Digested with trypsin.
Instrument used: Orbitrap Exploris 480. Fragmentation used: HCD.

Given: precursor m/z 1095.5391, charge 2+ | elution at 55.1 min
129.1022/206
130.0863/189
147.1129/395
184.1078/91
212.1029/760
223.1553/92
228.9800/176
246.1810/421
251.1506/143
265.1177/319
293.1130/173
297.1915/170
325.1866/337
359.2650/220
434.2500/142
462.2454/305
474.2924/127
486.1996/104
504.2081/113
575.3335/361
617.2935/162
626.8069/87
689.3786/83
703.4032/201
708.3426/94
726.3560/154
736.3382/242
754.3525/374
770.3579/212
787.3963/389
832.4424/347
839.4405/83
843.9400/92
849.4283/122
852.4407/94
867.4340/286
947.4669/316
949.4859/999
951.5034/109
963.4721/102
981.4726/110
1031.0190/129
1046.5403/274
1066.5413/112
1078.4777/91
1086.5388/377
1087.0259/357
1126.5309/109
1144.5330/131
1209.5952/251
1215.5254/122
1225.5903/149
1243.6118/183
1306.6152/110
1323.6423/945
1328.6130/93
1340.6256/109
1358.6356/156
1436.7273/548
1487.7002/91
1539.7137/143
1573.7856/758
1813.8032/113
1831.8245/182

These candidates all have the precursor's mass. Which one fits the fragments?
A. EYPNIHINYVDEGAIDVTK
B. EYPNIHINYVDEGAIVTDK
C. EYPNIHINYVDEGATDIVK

Best fit: C

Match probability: 0.99
Peak annotations: {"y(1)-H2O+": 129.1022, "y(1)-NH3+": 130.0863, "y(1)+": 147.1129, "internal-PN-CO": 184.1078, "internal-PN": 212.1029, "internal-IH-CO": 223.1553, "y(2)+": 246.1810, "internal-IH": 251.1506, "a(2)+": 265.1177, "b(2)+": 293.1130, "internal-PNI": 325.1866, "y(3)+": 359.2650, "internal-PNIH": 462.2454, "y(4)+": 474.2924, "b(4)-H2O+": 486.1996, "b(4)+": 504.2081, "internal-PNIHI": 575.3335, "b(5)+": 617.2935, "y(7)+": 703.4032, "a(6)+": 726.3560, "b(6)-H2O+": 736.3382, "b(6)+": 754.3525, "y(14)++": 787.3963, "y(8)+": 832.4424, "a(7)+": 839.4405, "y(15)++": 843.9400, "b(7)-H2O+": 849.4283, "b(7)+": 867.4340, "y(9)+": 947.4669, "y(17)++": 949.4859, "b(8)-H2O+": 963.4721, "b(8)+": 981.4726, "y(18)++": 1031.0190, "y(10)+": 1046.5403, "p-H2O++": 1086.5388, "p-NH3++": 1087.0259, "b(9)-H2O+": 1126.5309, "b(9)+": 1144.5330, "y(11)+": 1209.5952, "b(10)-H2O+": 1225.5903, "b(10)+": 1243.6118, "y(12)-NH3+": 1306.6152, "y(12)+": 1323.6423, "b(11)-H2O+": 1340.6256, "b(11)+": 1358.6356, "y(13)+": 1436.7273, "y(14)+": 1573.7856, "b(16)-H2O+": 1813.8032, "b(16)+": 1831.8245}